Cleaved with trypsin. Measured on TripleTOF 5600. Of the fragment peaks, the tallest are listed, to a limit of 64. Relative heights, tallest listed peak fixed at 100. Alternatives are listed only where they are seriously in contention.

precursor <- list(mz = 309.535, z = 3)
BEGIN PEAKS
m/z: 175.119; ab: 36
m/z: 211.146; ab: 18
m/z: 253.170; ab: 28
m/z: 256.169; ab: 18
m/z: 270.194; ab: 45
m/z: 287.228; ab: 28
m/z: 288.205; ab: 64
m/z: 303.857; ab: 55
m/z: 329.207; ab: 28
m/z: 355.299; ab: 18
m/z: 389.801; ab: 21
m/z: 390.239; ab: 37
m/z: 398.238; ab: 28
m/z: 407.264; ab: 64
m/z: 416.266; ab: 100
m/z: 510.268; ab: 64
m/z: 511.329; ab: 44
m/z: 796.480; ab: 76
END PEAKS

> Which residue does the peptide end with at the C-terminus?
Arginine, symbol R.

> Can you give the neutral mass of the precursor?
925.583 Da. Working: subtract the proton mass 1.00728 from the m/z, then multiply by 3.

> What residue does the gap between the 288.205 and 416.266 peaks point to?
They sit 128.061 apart, and that matches glutamine (Q) (residue mass 128.059).

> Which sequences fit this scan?
LRLQQLR
Probability: 0.95

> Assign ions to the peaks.
175.119,y1
253.170,b2-NH3
256.169,b4(2+)
270.194,b2
288.205,y2
303.857,precursor-NH3(3+)
329.207,y5(2+)
407.264,y6(2+)
416.266,y3
511.329,b4
796.480,y6-NH3

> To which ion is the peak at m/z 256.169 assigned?
Peak at m/z 256.169, assigned b4(2+): the first 4 residues (LRLQ), charge 2+.

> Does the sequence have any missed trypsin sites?
Count: 1. Location: after R2.